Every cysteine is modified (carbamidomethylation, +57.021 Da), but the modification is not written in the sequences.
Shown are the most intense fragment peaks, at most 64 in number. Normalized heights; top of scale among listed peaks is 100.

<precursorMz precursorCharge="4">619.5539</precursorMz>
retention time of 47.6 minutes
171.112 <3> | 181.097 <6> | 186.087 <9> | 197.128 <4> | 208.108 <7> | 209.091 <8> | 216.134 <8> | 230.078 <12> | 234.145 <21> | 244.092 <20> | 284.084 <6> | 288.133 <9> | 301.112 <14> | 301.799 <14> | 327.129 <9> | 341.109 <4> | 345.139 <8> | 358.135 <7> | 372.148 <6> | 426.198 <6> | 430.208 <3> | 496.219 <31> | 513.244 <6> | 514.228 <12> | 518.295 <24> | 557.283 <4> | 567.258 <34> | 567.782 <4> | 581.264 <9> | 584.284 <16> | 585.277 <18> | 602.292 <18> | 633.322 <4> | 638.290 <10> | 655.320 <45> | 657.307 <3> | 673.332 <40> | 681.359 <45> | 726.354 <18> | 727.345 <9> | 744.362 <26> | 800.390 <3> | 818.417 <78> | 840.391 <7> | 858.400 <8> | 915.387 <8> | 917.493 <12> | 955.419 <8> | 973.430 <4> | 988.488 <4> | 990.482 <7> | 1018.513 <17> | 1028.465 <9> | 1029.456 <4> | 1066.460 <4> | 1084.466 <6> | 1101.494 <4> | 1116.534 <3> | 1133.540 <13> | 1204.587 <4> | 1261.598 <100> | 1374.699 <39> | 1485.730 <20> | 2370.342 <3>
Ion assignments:
171.11 → internal LG
186.09 → internal AN
208.11 → b2-H2O+
209.09 → b2-NH3+
216.13 → y2-H2O+
230.08 → internal ND
234.15 → y2+
244.09 → internal DQ
301.11 → internal AND
345.14 → internal GADT
358.14 → internal NDQ
372.15 → internal AAND
430.21 → b4+
513.24 → b5-H2O+
514.23 → b5-NH3+
518.30 → y5+
584.28 → b6-H2O+
585.28 → b6-NH3+
602.29 → b6+
655.32 → b7-H2O+
673.33 → b7+
681.36 → y6+
726.35 → b8-H2O+
727.35 → b8-NH3+
744.36 → b8+
800.39 → y7-H2O+
818.42 → y7+
840.39 → b9-H2O+
858.40 → b9+
917.49 → y8+
955.42 → b10-H2O+
973.43 → b10+
1018.51 → y9+
1084.47 → b11-NH3+
1101.49 → b11+
1116.53 → y10-NH3+
1133.54 → y10+
1204.59 → y11+
1261.60 → y12+
1374.70 → y13+
1485.73 → y14-NH3+
Call: QPFGTAAANDQLGADTVHYGNLSK, near certain
Molecular formula: C107H163N31O37; Monoisotopic mass: 2474.1826 Da; Precursor mass error: +1.6 ppm; Explained intensity: 79%; Taxon: Sordaria macrospora; Stretches of unproven order: Q1-G4, T5-A6, G20-L22, S23-K24

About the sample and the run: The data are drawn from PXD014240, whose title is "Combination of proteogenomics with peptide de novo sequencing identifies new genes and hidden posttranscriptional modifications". The material is from Sordaria macrospora. Conditions of this sample: strain: R19027 (wild type); genotype: wild type; genome: PRJNA391581; material: mycelium; time: 7 days; medium: BMM liquid medium; method: trypsin digestion, pH 8. Proteins were cut into peptides with trypsin.